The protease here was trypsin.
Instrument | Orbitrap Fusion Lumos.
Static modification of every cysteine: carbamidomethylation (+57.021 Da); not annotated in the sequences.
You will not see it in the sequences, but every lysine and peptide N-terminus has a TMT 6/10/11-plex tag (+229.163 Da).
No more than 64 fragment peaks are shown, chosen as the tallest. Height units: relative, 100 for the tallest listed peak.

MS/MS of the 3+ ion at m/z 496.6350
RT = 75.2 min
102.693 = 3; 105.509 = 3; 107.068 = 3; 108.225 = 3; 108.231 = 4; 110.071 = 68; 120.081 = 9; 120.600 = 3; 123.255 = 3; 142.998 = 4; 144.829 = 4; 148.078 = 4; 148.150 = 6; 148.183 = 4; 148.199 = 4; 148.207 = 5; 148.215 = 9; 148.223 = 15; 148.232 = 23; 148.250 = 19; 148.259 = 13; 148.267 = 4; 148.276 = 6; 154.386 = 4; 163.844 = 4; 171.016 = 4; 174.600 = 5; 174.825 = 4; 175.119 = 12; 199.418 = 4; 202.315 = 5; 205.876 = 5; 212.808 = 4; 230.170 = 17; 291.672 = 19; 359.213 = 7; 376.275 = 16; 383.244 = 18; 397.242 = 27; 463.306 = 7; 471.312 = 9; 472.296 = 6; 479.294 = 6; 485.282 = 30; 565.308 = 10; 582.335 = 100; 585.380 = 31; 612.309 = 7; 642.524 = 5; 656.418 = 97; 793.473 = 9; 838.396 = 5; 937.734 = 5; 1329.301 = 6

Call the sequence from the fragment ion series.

With m/z 496.6350 and charge 3+, the precursor has a neutral mass of 1486.883 Da.

With water plus a proton (19.018) as the starting point, the y ladder from the C-terminus reads:
y1 175.119: +156.101 = R
y 485.282: +310.163 = a gap, left open
y 582.335: +97.053 = P
Remainder from the last y ion to MH+: 905.56 = a gap, left open

The b ions, taken from the N-terminus, build up from a proton (1.007):
b1 359.213: +358.206 = E with the terminal +229.16
b2 472.296: +113.083 = L/I
b3 585.380: +113.084 = L/I
b4 656.418: +71.038 = A
b5 793.473: +137.055 = H

b 793.473 plus y 582.335 differs from the neutral mass plus two protons by 113.09 = L/I

Result: ELLAHLP(310.163 Da)R, incomplete where a mass is shown. Mass does not tell L from I, so L stands for either.

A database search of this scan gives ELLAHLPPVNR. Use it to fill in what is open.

PVN accounts for the 310.163 gap (calc. 310.164).
Calculated mass 1486.882 Da; observed 1486.883 Da.

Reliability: 0.99
Peaks accounted for: 175.119 y(1) +R, 485.282 y(4) +PVN, 582.335 y(5) +P, 291.672 y(5)(2+), 359.213 b(1) +E, 472.296 b(2) +L, 585.380 b(3) +L, 656.418 b(4) +A, 793.473 b(5) +H, 397.242 b(5)(2+), 565.308 y(5)-NH3, 110.071 imm(H), 230.170 tag ion